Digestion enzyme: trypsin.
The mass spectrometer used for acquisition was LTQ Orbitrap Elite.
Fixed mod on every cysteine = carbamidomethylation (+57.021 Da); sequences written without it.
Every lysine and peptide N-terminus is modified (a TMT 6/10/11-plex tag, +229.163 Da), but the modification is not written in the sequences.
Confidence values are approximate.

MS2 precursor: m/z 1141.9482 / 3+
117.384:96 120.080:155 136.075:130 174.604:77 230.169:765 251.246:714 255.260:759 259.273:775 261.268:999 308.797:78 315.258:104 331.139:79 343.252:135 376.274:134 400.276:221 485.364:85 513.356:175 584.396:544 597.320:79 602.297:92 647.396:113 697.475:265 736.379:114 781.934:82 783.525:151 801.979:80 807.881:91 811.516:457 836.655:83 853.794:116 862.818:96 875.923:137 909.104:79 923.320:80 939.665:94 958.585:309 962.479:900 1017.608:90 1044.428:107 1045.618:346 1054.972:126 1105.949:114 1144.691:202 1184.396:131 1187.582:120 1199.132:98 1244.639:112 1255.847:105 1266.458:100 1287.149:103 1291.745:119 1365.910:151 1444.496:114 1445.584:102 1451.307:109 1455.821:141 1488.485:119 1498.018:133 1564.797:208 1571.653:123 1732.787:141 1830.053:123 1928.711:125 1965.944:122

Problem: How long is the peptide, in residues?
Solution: 23 residues.

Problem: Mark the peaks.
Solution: 376.274 = y1 +K, 736.379 = y4 +EAC, 962.479 = y6 +PE, 1564.797 = y9 +MNK, 343.252 = b1 +L, 400.276 = b2 +G, 513.356 = b3 +L, 584.396 = b4 +A, 697.475 = b5 +L, 811.516 = b6 +N, 958.585 = b7 +F, 1045.618 = b8 +S, 1144.691 = b9 +V, 1291.745 = b10 +F, 315.258 = a1, 485.364 = a3, 783.525 = a6, 120.080 = immonium F, 136.075 = immonium Y, 230.169 = tag ion

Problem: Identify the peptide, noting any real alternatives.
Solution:
1) LGLALNFSVFYYEIMNKPEEACK: confident

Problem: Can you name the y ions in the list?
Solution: y1, y4, y6 and y9.

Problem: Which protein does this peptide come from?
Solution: 14-3-3 protein epsilon (MGAL_10B065428, A0A8B6HI14), residues 183 to 205.

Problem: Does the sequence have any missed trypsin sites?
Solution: No missed sites.